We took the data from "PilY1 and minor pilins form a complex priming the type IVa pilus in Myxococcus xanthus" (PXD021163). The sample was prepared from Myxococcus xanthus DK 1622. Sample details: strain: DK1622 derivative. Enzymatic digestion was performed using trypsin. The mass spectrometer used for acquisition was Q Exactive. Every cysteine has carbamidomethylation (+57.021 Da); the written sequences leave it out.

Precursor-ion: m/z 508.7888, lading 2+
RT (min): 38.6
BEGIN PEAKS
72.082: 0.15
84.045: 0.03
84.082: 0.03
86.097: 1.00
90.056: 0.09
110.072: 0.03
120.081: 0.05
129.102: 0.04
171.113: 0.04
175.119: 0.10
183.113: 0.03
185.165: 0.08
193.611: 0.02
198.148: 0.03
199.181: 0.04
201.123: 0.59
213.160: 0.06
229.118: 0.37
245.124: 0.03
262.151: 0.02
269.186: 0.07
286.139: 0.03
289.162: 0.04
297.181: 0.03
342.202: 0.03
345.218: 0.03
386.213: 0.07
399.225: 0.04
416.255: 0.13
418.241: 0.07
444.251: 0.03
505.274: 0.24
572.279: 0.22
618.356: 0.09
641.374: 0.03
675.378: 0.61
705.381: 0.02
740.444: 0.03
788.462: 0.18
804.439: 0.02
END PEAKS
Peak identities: 175.119 y1 | 262.151 y2 | 418.241 y4 | 505.274 y5 | 618.356 y6 | 675.378 y7 | 788.462 y8 | 229.118 b2 | 342.202 b3 | 399.225 b4 | 245.124 y2-NH3 | 201.123 a2 | 171.113 internal-IG | 72.082 V immonium | 86.097 L/I immonium
Likeliest peptide: DLIGLSGVSR
ID confidence: high, 99%
Modified residues: none
Calculated mass: 1015.5662 Da
Error: -3.1 ppm
Matched intensity: 74%
Bond coverage: 7 of 9
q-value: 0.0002
Taxon: Myxococcus xanthus
Observed mass: 1015.563 Da
Stretches of unproven order: D1-L2, G7-V8